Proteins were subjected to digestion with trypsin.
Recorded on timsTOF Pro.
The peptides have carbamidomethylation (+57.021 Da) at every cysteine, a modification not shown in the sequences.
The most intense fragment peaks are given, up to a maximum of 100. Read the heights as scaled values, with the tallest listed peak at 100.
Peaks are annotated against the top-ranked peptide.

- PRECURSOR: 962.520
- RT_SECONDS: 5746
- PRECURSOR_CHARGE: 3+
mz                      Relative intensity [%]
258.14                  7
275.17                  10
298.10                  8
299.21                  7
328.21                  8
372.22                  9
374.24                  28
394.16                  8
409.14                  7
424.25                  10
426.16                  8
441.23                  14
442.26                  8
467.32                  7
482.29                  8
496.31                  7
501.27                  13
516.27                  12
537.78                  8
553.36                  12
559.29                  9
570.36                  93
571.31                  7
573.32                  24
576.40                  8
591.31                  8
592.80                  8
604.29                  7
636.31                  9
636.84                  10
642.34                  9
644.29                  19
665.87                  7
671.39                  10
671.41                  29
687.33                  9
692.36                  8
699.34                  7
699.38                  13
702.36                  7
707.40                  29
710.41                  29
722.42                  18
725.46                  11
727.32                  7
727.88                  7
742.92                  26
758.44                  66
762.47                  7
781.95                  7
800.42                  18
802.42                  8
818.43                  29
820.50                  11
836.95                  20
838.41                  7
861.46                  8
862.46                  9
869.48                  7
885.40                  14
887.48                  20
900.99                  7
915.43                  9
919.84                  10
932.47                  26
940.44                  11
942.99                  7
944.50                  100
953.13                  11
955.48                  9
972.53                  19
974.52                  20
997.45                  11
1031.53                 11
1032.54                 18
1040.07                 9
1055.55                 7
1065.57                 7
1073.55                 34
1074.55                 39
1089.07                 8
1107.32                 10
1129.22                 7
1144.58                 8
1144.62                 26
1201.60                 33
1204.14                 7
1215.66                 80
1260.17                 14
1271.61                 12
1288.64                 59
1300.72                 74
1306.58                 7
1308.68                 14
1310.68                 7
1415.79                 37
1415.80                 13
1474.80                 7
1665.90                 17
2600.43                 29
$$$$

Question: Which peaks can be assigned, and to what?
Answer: y2 +QK 275.17; y3 +V 374.24; y5 +PV 570.36; y6 +T 671.41; y7 +S 758.44; y8 +E 887.48; y9 +G 944.50; y10 +E 1073.55; y11 +Q 1201.60; y12 +S 1288.64; y23^2+ 1260.17; y24^2+ +P 1308.68; b7 710.41; b9 +YT 974.52; b12 +INV 1300.72; y2-NH3 258.14; y8-H2O 869.48; y10-H2O 1055.55; y12-NH3 1271.61; y12-NH3^2+ 636.31; y13-H2O^2+ 692.36; y14-H2O^2+ 727.88; y21-NH3^2+ 1144.58; int(EYT) 394.16; int(PVVQ) 424.25; int(PTLE) 441.23; y10 isotope 1074.55

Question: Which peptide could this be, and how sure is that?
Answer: GLVPTLEYTINVIALSQEGESTPVVQK
Reliability: 99%

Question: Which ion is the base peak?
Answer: m/z 944.50 is identified as y9, representing the last 9 residues (GESTPVVQK), charge 1+.

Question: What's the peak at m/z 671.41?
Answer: m/z 671.41 is assigned as y6, that is, the last 6 residues (TPVVQK), charge 1+.